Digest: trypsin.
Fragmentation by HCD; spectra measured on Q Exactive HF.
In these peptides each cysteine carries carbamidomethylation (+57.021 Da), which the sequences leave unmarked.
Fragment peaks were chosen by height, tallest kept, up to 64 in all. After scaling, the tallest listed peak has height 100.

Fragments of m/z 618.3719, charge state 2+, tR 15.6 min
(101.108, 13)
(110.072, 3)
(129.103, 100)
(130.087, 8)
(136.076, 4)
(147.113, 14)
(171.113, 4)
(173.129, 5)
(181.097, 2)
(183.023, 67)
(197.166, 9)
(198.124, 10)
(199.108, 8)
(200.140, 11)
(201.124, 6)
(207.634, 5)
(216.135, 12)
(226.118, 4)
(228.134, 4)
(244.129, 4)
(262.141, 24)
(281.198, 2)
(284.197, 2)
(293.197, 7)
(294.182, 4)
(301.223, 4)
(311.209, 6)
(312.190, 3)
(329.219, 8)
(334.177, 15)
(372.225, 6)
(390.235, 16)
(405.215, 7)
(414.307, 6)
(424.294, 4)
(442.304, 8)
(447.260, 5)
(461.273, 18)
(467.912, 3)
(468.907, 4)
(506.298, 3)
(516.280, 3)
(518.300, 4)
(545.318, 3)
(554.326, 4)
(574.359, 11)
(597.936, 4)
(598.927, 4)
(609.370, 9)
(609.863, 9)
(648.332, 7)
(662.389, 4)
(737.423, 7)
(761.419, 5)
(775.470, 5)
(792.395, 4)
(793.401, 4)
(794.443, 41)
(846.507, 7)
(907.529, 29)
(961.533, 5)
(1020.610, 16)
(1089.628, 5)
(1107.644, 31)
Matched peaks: 147.113 (y1), 262.141 (y2), 390.235 (y3), 461.273 (y4), 574.359 (y5), 737.423 (y6), 794.443 (y7), 907.529 (y8), 1020.610 (y9), 1107.644 (y10), 554.326 (y10++), 216.135 (b2), 329.219 (b3), 442.304 (b4), 662.389 (b6), 775.470 (b7), 846.507 (b8), 1089.628 (b10), 545.318 (b10++), 129.103 (y1-H2O), 130.087 (y1-NH3), 244.129 (y2-H2O), 372.225 (y3-H2O), 198.124 (b2-H2O), 199.108 (b2-NH3), 311.209 (b3-H2O), 312.190 (b3-NH3), 424.294 (b4-H2O), 101.108 (a1), 301.223 (a3), 414.307 (a4), 609.370 (parent-H2O++), 609.863 (parent-NH3++), 171.113 (int(LG)), 173.129 (int(SI-CO)), 200.140 (int(AK)), 201.124 (int(SI)), 284.197 (int(ILG)), 334.177 (int(LGY)), 405.215 (int(GYLA)), 447.260 (int(ILGY)), 136.076 (Y immonium)
Possible peptides:
- KSILGYLAKDK | high
Calculated mass: 1234.7285 Da | Intensity explained: 77% | Bond coverage: 10 of 10 | Measured neutral mass: 1234.729 Da | Residues the ladder does not order: none